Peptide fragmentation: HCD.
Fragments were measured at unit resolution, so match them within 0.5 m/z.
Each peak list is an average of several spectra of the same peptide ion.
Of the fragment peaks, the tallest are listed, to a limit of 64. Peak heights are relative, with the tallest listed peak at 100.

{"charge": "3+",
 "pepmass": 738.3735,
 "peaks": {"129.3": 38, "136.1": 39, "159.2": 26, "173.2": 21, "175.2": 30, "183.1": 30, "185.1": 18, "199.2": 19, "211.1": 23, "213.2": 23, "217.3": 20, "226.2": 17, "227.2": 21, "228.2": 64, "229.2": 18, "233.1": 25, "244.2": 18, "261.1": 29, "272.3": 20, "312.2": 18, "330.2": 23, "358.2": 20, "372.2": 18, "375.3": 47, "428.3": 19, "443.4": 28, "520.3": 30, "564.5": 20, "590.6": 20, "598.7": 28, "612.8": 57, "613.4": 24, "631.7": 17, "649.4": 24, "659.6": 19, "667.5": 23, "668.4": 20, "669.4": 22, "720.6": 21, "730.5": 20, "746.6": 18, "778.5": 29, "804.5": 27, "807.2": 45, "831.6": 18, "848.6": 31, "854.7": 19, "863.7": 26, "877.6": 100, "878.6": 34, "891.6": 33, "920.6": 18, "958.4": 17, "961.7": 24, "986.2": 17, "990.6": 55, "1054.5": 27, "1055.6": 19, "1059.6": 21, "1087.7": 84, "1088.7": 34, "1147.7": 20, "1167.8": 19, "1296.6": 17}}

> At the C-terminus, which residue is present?
K = lysine.

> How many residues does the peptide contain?
18 residues.

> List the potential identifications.
  LNFLLSQTELYSHFMQNK: almost certain, 99%

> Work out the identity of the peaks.
261.1 = y2; 520.3 = y4; 667.5 = y5; 804.5 = y6; 891.6 = y7; 1054.5 = y8; 1167.8 = y9; 1296.6 = y10; 807.2 = y13^2; 863.7 = y14^2; 228.2 = b2; 375.3 = b3; 244.2 = y2-17; 372.2 = y3-17; 211.1 = b2-17; 358.2 = b3-17; 136.1 = imm Y; 1055.6 = y8 13C

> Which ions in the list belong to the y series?
y2, y4, y5, y6, y7, y8, y9, y10, y13 and y14.

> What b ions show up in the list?
b2 and b3.